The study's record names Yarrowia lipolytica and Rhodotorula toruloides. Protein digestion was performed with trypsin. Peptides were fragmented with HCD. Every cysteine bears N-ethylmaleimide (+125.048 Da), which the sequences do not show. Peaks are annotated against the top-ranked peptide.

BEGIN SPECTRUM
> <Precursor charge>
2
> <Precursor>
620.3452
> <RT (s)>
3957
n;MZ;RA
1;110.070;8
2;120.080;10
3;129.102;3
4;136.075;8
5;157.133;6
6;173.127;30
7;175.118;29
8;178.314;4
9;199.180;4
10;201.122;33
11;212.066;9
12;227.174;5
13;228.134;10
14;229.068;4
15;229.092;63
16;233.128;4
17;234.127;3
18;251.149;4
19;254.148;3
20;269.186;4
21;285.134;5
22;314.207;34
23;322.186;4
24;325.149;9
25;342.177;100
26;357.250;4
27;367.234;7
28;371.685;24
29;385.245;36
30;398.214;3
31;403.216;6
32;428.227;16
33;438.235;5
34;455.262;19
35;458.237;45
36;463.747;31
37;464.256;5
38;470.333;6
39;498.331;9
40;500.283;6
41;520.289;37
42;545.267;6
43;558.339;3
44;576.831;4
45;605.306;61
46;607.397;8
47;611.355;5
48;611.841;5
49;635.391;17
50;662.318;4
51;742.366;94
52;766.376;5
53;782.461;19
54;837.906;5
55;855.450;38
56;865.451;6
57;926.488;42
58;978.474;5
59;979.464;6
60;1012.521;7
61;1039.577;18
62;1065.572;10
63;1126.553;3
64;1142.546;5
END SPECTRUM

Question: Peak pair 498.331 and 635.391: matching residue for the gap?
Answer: The two peaks differ by 137.060; this matches histidine (H), residue mass 137.059.

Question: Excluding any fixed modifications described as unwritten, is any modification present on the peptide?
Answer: None.

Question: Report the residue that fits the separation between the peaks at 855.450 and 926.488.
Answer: The interval measures 71.038 and matches alanine (A), residue mass 71.037.

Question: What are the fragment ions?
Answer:
- y1+, 175.118
- y4+, 458.237
- y5+, 605.306
- y6+, 742.366
- y6++, 371.685
- y7+, 855.450
- y7++, 428.227
- y8+, 926.488
- y8++, 463.747
- y9+, 1039.577
- y9++, 520.289
- y10++, 576.831
- b2+, 201.122
- b3+, 314.207
- b4+, 385.245
- b5+, 498.331
- b6+, 635.391
- b7+, 782.461
- b10+, 1065.572
- b4-H2O+, 367.234
- a2+, 173.127
- a4+, 357.250
- a5+, 470.333
- a6+, 607.397
- prec-NH3++, 611.841
- int LL-CO, 199.180
- int LL, 227.174
- int LH, 251.149
- int HF, 285.134
- int ALH, 322.186
- immonium H, 110.070
- immonium F, 120.080

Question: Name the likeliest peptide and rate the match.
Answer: SLLALHFPADR
Confidence in the match: confident, 99%

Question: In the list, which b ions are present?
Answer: b2, b3, b4, b5, b6, b7 and b10.

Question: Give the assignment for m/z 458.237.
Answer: m/z 458.237: y4+, the last 4 residues (PADR), charge 1+.

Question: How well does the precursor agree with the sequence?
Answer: Referenced to the computed m/z of 620.3459, the error is -1.1 ppm.